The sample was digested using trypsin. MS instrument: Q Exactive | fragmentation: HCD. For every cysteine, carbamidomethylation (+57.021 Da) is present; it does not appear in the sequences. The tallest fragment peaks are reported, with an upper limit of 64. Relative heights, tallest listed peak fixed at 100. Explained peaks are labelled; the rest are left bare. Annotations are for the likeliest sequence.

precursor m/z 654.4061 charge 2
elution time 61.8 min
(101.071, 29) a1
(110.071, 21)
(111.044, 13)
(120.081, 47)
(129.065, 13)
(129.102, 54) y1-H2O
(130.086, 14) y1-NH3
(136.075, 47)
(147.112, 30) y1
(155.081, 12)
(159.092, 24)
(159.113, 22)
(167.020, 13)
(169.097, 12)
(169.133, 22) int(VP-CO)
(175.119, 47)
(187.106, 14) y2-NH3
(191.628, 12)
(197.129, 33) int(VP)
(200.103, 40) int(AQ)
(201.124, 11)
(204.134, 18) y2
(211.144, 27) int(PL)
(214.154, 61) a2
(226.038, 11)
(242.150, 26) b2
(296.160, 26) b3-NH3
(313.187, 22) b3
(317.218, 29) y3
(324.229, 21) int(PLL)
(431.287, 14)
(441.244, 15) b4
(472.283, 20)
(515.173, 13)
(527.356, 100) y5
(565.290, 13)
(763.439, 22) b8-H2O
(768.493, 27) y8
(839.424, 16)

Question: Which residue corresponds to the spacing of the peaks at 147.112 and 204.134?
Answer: Gap of 57.022 observed, consistent with residue mass 57.021 for glycine (G).

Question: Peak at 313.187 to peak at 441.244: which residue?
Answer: The difference is 128.057, which corresponds to glutamine (Q), residue mass 128.059.

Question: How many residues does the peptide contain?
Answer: 13 residues long.

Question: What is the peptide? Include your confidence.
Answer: QIAQVAAVPLLGK (high, 99%)